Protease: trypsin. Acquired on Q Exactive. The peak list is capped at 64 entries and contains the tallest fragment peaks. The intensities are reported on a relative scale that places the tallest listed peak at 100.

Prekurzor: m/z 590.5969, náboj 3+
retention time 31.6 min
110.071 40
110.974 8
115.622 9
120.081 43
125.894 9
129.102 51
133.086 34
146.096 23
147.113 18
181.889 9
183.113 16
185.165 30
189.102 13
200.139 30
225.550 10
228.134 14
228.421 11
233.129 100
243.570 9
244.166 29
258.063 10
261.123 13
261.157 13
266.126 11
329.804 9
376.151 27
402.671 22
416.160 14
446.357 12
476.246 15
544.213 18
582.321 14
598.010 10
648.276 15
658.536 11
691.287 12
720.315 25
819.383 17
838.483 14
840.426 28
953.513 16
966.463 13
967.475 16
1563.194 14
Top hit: [+26.0157]-SFDYHQFVDETNNK
Confidence in the match: 85%
Lower-ranked matches: something unlisted - 15%
Modified residues: an acetaldehyde adduct on the N-terminus; Observed mass: 1768.769 Da; Order not shown by the fragments: S1-F2, Y4-Q6, D9-E10, T11-N12
Fragment ions: a2 (233.129) | y1-H2O (129.102) | Imm-F (120.081) | Imm-H (110.071) | b3 (376.151) | y6 (720.315) | b6++ (402.671) | y1 (147.113) | DYHQ internal (544.213) | y7 (819.383) | y4 (476.246) | DYH internal (416.160) | y2 (261.157) | y8 (966.463) | b2 (261.123)